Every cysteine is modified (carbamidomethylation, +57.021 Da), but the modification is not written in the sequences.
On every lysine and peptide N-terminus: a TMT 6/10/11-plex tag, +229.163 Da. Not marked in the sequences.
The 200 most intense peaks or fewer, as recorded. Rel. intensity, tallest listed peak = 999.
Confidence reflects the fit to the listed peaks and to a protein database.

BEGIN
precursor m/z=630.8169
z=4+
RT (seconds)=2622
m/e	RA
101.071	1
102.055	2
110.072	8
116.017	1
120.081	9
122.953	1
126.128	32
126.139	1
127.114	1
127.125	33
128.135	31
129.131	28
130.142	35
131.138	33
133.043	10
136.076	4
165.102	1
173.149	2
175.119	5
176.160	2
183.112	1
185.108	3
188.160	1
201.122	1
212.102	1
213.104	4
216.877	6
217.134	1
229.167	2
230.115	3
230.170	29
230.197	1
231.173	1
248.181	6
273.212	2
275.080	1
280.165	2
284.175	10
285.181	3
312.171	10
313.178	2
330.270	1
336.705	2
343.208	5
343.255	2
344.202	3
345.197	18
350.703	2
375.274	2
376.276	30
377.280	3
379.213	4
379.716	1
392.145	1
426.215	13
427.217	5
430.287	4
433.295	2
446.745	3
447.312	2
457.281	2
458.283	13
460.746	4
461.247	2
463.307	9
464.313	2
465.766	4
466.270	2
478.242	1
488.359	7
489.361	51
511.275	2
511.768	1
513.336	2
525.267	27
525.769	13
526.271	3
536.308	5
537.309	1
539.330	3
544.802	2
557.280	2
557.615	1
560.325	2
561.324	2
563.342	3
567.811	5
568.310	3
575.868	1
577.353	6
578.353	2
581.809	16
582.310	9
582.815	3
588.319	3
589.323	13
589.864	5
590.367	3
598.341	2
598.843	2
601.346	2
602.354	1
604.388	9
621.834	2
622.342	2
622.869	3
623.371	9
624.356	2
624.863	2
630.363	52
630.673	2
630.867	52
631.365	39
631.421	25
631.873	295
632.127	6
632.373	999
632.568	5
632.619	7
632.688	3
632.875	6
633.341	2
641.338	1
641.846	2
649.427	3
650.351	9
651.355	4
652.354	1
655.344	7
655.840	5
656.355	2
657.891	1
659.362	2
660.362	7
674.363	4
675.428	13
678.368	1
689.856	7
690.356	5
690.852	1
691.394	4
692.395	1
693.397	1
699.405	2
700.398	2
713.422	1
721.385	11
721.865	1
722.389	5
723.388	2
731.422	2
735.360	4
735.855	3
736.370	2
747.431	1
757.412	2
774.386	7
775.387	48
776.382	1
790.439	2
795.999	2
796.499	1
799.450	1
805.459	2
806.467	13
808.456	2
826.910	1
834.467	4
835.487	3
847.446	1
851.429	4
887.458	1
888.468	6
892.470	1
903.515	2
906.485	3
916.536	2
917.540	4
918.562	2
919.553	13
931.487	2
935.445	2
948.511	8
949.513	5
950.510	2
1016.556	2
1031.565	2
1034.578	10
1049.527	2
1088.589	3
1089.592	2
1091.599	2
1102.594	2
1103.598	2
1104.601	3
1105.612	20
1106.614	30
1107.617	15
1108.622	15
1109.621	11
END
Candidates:
1. LYGHGYEIFCVTCNNSK (99%)
PTMs: only the fixed ones
Monoisotopic mass: 2519.2343 Da
Mass error: +1.7 ppm
Intensity explained: 17%
Source protein: Elongator complex protein 2 (Elp2, Q496Z0)
Position in protein: 561-577
Taxon: Rattus norvegicus
Interpreted peaks: 102.055 (imm(E)) | 110.072 (imm(H)) | 120.081 (imm(F)) | 126.128 (reporter) | 127.125 (reporter) | 128.135 (reporter) | 129.131 (reporter) | 130.142 (reporter) | 131.138 (reporter) | 133.043 (imm(C(cam))) | 136.076 (imm(Y)) | 230.170 (whole tag) | 231.173 (whole tag+i) | 343.255 (b1) | 350.703 (b4(2+)) | 376.276 (y1) | 377.280 (y1+i) | 379.213 (b5(2+)) | 379.716 (b5(2+)+i) | 426.215 (y5(2+)) | 460.746 (b6(2+)) | 461.247 (b6(2+)+i) | 463.307 (y2) | 464.313 (y2+i) | 525.267 (b7(2+)) | 525.769 (b7(2+)+i) | 526.271 (b7(2+)+2i) | 560.325 (y3-NH3) | 563.342 (b3) | 577.353 (y3) | 578.353 (y3+i) | 581.809 (b8(2+)) | 582.310 (b8(2+)+i) | 582.815 (b8(2+)+2i) | 655.344 (b9(2+)) | 655.840 (b9(2+)+i) | 674.363 (y4-NH3) | 691.394 (y4) | 692.395 (y4+i) | 693.397 (y4+2i) | 700.398 (b4) | 735.360 (b10(2+)) | 735.855 (b10(2+)+i) | 851.429 (y5) | 935.445 (y6-NH3) | 1049.527 (b7)

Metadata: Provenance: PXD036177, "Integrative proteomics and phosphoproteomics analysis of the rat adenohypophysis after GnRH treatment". organism=Rattus norvegicus. The proteins were cleaved with trypsin. Data were collected with HCD fragmentation on Q Exactive HF.